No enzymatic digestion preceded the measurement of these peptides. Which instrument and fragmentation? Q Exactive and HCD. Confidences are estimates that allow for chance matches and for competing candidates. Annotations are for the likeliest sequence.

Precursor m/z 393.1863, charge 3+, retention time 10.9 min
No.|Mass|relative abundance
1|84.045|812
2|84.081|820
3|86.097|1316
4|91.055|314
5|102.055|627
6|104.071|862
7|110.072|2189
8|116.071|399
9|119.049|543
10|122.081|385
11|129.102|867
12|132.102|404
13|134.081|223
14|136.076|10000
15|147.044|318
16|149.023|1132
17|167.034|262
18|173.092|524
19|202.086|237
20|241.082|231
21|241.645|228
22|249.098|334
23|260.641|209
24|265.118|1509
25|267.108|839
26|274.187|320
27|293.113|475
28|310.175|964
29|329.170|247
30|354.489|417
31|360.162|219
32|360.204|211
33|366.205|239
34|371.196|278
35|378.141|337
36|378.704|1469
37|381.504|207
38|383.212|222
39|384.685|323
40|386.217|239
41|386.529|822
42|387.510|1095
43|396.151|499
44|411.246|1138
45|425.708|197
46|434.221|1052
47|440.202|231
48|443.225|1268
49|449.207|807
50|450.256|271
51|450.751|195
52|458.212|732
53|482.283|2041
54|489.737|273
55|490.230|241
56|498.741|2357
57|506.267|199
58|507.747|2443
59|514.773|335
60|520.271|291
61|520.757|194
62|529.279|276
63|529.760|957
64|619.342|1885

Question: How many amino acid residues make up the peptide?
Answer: 9 residues in total.

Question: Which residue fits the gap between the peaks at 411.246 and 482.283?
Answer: Between the peaks lies a gap of 71.037, matching alanine (A), for which the residue mass is 71.037.

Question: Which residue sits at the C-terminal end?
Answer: Residue: valine (V).

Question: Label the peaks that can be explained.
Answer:
84.045  imm E-H2O
102.055  imm E
110.072  imm H
136.076  imm Y
241.645  y4 2+
249.098  internal-EH-H2O
265.118  a2
267.108  internal-EH
274.187  y2
293.113  b2
310.175  y5 2+
378.141  internal-EEH-H2O
378.704  y6 2+
387.510  prec-NH3 3+
396.151  internal-EEH
411.246  y3
434.221  y7-H2O 2+
443.225  y7 2+
482.283  y4
498.741  y8-H2O 2+
507.747  y8 2+
619.342  y5

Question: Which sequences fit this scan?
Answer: YEEHHAHRV
Estimated confidence: 90%
Runners-up: nothing close

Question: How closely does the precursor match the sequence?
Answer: Theoretical m/z 393.1881; mass error -4.6 ppm.

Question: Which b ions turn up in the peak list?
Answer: b2.

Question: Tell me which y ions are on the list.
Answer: y2, y3, y4, y5, y6, y7 and y8.